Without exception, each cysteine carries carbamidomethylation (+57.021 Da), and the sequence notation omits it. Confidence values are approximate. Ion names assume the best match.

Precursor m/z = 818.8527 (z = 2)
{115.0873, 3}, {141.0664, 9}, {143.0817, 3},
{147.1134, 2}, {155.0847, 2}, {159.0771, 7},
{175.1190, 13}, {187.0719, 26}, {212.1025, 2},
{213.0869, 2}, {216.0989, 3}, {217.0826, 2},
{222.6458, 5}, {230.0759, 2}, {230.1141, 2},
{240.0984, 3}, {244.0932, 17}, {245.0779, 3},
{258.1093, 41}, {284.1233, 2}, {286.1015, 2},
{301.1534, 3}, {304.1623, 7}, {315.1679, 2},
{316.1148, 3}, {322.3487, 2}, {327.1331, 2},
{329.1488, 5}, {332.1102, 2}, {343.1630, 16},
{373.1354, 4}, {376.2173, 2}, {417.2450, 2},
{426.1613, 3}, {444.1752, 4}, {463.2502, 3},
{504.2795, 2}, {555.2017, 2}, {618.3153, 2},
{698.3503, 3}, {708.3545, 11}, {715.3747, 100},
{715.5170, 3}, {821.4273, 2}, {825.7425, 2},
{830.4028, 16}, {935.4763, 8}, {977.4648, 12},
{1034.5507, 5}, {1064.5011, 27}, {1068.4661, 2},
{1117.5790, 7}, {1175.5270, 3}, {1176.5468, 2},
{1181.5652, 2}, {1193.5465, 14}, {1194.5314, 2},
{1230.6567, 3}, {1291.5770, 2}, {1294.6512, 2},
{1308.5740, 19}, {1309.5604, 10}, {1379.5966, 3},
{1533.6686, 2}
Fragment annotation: 715.37 is y6 | 258.11 is b3 | 1064.50 is y9 | 187.07 is b2 | 1308.57 is y11 | 830.40 is y7 | 1193.55 is y10 | 175.12 is y1 | 977.46 is y8 | 304.16 is y2 | 159.08 is a2 | 329.15 is b4 | 444.18 is b5 | 373.14 is int. DAAD | 143.08 is int. AA | 1379.60 is y12 | 245.08 is int. DE | 316.11 is int. ADE | 698.35 is y6-NH3 | 426.16 is b5-H2O | 1175.53 is y10-H2O | 240.10 is b3-H2O | 115.09 is int. AA-CO | 301.15 is a4 | 332.11 is int. DES | 230.11 is a3 | 327.13 is int. DPN | 217.08 is int. ES | 504.28 is y4 | 213.09 is int. DP | 212.10 is int. PN | 618.32 is y5 | 315.17 is int. NSI | 417.25 is y3 | 555.20 is b6-H2O
ID: ADAADESFDPNSIER [very strong, 99%]
Modified residues: none
Precursor error: -6.4 ppm
Explained intensity: 73%
Bonds covered: 13 of 14
Observed mass: 1635.691 Da
Peptide ends: one end was not made by the enzyme
Order not fixed by the main ion series: A1-D2

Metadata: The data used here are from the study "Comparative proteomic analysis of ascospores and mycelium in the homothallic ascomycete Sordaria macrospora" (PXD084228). Species sampled: Sordaria macrospora. Sample conditions: genotype: wild type; medium: SWG medium. Digest: trypsin. Precursors were fragmented using HCD; instrument: Q Exactive HF.